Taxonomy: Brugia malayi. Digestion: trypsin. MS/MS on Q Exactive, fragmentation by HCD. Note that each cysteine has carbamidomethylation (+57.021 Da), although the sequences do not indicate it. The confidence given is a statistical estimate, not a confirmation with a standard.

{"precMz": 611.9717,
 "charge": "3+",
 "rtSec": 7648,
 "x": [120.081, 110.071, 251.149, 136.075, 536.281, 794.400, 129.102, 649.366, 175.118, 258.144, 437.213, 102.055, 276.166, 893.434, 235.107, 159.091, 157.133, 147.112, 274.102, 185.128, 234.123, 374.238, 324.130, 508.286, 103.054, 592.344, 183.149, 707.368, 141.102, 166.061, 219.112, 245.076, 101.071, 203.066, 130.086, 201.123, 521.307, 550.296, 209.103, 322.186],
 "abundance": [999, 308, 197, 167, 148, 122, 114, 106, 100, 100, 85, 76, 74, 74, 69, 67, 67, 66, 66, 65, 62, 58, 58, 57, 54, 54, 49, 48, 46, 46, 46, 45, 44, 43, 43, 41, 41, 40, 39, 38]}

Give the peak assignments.
mz,ion
101.071,immonium Q
102.055,immonium E
110.071,immonium H
120.081,immonium F
129.102,y(1)-18
130.086,y(1)-17
147.112,y(1)
203.066,SD internal
209.103,HA internal
219.112,b(4)^2
235.107,FS internal
245.076,ED internal
251.149,b(2)
258.144,y(2)-17
274.102,SDA internal
322.186,b(3)
324.130,HAD internal
374.238,y(3)
437.213,b(4)
508.286,a(5)
521.307,y(4)
536.281,b(5)
592.344,y(5)
649.366,b(6)
707.368,y(6)
794.400,y(7)
893.434,b(8)

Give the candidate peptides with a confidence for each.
{"LHADVIEDFSDAFVQK": "high"}

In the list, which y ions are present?
y1, y3, y4, y5, y6 and y7.

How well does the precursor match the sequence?
The expected m/z is 611.9721, making the error -0.7 ppm.

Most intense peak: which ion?
The ion at m/z 120.081 is immonium F, corresponding to the immonium ion of phenylalanine.